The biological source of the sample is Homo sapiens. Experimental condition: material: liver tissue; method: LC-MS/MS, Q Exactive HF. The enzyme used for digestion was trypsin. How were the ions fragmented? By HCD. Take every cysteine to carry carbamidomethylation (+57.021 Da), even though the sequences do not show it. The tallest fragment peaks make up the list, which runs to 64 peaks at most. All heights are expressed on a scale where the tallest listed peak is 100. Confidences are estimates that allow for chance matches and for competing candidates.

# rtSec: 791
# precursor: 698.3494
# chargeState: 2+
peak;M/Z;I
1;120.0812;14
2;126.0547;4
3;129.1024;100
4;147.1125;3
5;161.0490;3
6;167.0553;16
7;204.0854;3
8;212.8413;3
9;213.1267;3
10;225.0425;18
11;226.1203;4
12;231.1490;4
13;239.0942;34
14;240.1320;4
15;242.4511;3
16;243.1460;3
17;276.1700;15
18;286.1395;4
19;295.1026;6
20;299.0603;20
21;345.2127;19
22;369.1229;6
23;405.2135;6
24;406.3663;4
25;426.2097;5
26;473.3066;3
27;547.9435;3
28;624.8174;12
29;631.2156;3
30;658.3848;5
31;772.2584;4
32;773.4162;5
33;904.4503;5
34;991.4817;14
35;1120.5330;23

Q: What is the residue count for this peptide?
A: 12 residues long.

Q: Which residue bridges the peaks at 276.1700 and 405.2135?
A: A gap of 129.0435 fits glutamate (E), residue mass 129.0426.

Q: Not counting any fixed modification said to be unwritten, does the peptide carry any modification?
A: Negative.

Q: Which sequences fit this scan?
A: FKESMDANKPTK (prob. 0.99)

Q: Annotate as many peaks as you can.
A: y1-18 (129.1024), y10 (1120.5330), y3 (345.2127), b2 (276.1700), imm. F (120.0812), y9 (991.4817), y11^2 (624.8174), b3 (405.2135), y8 (904.4503), y6 (658.3848), y7 (773.4162), y1 (147.1125), y4 (473.3066)

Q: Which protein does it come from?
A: Growth arrest-specific protein 2 (GAS2, O43903), residues 78 to 89.

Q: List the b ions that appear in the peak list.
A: b2 and b3.